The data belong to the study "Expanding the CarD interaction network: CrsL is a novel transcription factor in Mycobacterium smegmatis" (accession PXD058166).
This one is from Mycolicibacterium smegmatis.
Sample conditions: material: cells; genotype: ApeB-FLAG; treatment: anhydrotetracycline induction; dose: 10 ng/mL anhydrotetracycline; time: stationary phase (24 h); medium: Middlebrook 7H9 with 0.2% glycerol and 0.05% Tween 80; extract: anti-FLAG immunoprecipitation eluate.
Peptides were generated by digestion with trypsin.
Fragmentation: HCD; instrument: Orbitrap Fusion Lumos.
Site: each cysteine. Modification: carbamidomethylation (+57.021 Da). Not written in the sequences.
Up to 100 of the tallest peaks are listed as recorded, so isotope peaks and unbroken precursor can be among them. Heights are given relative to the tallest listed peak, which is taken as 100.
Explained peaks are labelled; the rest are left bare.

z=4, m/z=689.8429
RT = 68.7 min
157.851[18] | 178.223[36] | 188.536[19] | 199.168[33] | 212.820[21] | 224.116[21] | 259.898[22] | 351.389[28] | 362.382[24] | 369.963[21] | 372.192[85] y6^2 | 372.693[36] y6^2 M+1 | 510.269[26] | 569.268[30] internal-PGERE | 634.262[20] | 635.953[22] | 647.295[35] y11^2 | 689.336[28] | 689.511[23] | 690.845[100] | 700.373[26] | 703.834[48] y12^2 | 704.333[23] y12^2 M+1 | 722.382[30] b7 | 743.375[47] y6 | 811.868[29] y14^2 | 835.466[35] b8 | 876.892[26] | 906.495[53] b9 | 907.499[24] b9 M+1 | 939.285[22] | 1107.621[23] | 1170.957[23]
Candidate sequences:
1. SAAEHLLLAVESELSSFNDPGERER 90%
Elemental formula: C117H186N34O43
Intensity explained: 45%
Bond coverage: 7 of 24